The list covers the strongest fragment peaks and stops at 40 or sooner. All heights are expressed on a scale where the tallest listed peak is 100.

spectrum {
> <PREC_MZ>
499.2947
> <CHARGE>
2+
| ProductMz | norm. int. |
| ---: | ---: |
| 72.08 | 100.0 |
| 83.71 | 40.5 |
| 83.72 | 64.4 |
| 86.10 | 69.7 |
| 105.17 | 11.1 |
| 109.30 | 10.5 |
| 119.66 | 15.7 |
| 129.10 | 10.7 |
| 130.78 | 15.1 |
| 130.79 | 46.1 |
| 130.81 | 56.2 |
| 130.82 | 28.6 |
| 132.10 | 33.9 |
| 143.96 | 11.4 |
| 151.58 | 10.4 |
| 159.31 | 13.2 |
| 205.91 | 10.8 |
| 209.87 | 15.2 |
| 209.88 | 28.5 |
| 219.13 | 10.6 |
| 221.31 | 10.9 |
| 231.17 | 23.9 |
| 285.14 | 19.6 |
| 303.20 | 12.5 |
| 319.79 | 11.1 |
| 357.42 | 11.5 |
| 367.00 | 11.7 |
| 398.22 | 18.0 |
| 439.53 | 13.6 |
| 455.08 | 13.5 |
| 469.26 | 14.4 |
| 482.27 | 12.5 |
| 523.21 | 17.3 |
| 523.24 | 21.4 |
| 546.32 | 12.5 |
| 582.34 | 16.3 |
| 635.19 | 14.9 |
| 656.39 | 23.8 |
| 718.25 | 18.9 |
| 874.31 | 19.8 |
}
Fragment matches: 132.10: y1, 231.17: y2, 285.14: b2, 398.22: b3, 469.26: b4, 582.34: b5, 72.08: imm. V, 86.10: imm. L/I
Call: FHLALGQVL - 99%
Modified residues: none
Elemental formula: C48H76N12O11
Calculated monoisotopic mass: 996.5757 Da
Share of listed intensity explained: 32%
Order taken from the database: F1-H2, G6-Q7

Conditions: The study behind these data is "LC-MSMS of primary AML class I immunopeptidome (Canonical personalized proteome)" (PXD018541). The sample derives from Homo sapiens. The sample: material: leukemic blasts; clinical group: acute myeloid leukemia; extract: MHC class I peptides. No protease digestion was performed before the peptides were measured. Measured on Q Exactive HF.